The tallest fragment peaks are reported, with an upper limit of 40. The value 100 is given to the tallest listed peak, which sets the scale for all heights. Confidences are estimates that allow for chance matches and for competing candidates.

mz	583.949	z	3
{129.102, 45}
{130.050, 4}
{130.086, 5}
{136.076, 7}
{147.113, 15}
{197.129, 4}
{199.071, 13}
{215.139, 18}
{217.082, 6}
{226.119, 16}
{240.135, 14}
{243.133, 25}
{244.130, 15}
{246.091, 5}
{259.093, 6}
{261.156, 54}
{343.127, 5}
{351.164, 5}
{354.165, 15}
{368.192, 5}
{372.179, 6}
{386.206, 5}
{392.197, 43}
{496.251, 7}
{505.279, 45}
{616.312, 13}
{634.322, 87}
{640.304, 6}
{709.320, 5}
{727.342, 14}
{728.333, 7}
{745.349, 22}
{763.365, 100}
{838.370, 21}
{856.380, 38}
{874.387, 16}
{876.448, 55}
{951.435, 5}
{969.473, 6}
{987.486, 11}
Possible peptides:
- EKQQSGSELEELMNK: 0.99
Modified residues: none
Molecular formula: C71H120N20O29S
Theoretical neutral mass: 1748.8251 Da
Explained intensity: 89%
Organism: Homo sapiens
Order not shown by the fragments: E1-Q3, Q4-S7
Assignments: y6 763.365, y5 634.322, y7 876.448, y2 261.156, y4 505.279, y1-18 129.102, y3 392.197, b8-18 856.380, int(EL) 243.133, b7 745.349, int(EL-28) 215.139, b8 874.387, int(ELE-18) 354.165, y1 147.113, y2-17 244.130, b7-18 727.342, b2-18 240.135, y5-18 616.312, int(SE-18) 199.071, b4-18 496.251, b6-18 640.304, int(SE) 217.082, int(EE) 259.093, int(ELE) 372.179, b9-18 969.473, int(MN) 246.091, b3 386.206, y1-17 130.086, b3-18 368.192

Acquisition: Sample: Homo sapiens. The technique used to fragment the peptides was HCD.